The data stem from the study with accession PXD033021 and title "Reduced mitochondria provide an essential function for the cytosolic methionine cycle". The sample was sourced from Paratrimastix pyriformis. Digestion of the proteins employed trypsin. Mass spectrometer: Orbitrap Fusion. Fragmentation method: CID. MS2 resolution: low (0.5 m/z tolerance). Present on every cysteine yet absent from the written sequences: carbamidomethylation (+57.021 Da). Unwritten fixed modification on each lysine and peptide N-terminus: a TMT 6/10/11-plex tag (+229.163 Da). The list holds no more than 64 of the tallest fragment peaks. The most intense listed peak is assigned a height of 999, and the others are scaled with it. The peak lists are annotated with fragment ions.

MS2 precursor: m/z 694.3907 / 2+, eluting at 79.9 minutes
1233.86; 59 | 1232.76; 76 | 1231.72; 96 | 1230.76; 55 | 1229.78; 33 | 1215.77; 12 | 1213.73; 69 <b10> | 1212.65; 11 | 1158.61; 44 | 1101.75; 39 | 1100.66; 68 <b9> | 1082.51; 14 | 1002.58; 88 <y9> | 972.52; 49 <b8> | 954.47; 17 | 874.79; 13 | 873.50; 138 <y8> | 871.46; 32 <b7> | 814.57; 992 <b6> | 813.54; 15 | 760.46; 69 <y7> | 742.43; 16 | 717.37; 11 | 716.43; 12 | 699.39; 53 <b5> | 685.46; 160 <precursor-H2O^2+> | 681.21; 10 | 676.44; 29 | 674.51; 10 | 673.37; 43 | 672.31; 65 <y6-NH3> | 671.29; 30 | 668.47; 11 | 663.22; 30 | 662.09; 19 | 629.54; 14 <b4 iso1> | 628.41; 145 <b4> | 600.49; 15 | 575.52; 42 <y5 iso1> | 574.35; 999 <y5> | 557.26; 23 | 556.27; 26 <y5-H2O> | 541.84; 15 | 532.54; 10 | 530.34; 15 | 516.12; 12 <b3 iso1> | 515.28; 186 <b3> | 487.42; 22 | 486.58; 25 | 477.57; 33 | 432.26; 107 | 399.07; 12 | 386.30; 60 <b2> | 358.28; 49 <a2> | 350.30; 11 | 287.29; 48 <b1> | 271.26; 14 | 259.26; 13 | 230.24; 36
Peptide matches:
1. GVELADGTQLR	0.99
Theoretical neutral mass: 1386.7670 Da; Explained intensity: 76%; Backbone bonds with an ion: 10 of 10; Order not shown by the fragments: none